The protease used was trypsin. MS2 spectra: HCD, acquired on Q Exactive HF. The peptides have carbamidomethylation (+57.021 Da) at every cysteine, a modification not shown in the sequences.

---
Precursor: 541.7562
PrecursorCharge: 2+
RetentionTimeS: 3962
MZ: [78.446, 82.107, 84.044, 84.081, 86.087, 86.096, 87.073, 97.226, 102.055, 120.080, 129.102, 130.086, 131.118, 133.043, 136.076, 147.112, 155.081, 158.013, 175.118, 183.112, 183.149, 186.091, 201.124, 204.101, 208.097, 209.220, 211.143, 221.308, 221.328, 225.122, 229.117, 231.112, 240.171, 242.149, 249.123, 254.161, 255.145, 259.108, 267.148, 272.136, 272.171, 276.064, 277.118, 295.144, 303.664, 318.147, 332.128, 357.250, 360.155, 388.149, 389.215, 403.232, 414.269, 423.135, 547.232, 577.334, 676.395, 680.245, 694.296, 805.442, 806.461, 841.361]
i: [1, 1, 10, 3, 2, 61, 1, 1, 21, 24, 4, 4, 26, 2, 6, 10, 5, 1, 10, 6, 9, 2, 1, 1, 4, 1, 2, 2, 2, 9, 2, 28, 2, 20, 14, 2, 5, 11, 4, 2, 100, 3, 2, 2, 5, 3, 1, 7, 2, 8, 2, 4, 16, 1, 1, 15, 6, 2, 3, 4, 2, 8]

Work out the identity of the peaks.
y(1) = 175.118, y(2) = 272.171, y(4) = 547.232, y(5) = 694.296, y(6) = 841.361, b(2) = 242.149, b(3) = 389.215, y(2)-H2O = 254.161, y(2)-NH3 = 255.145, b(2)-NH3 = 225.122, int. FF-CO = 267.148, int. CD = 276.064, int. FF = 295.144, int. FCD = 423.135, imm. Q-NH3 = 84.044, imm. L/I = 86.096, imm. F = 120.080, imm. C(cam) = 133.043

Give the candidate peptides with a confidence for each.
  LQFFCDPR: 0.99
Further peaks fit a co-eluting peptide: EFEVYGPIK/2 at m/z 541.28, with y(1) = 147.112, b(2) = 277.118, y(3) = 357.250, y(4) = 414.269, y(5) = 577.334, y(7) = 805.442